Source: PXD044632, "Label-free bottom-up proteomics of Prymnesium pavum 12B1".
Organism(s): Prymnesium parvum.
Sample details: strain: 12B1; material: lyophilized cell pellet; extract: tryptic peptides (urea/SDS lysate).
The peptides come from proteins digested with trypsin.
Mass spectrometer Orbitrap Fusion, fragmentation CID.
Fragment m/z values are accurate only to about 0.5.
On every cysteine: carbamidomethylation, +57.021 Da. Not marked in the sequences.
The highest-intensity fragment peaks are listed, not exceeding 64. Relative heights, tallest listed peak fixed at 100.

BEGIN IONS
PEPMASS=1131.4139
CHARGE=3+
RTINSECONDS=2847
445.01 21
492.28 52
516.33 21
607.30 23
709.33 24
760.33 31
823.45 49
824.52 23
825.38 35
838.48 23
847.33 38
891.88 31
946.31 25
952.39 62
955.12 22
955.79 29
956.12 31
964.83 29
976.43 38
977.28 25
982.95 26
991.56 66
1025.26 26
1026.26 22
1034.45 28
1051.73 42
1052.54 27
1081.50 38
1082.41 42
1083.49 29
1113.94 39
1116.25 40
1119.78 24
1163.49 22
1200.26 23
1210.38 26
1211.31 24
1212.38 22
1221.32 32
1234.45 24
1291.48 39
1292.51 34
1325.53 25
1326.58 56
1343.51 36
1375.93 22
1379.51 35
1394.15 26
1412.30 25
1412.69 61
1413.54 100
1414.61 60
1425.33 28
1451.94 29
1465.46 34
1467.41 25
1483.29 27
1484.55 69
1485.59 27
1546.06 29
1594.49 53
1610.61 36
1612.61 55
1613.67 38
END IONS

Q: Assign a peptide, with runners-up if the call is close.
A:
- REEEESSEGEESSEGEEASDEEEDTDGMER (confident, 99%)

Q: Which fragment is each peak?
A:
mz,ion
492.28,y4
607.30,y5
760.33,b6
823.45,y7
824.52,y7 isotope
847.33,b7
946.31,b17-H2O 2+
952.39,y8
964.83,y17 2+
976.43,b8
977.28,b8 isotope
1034.45,b19 2+
1051.73,y19 2+
1081.50,y9
1116.25,y20 2+
1210.38,y10
1211.31,y10 isotope
1221.32,b22 2+
1291.48,b11
1292.51,b11 isotope
1325.53,y11
1412.69,y12
1425.33,y26 2+
1465.46,b13
1594.49,b14
1612.61,y14
1613.67,y14 isotope

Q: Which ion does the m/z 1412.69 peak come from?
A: m/z 1412.69: y12, the last 12 residues (SDEEEDTDGMER), charge 1+.

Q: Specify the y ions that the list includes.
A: y4, y5, y7, y8, y9, y10, y11, y12, y14, y17, y19, y20 and y26.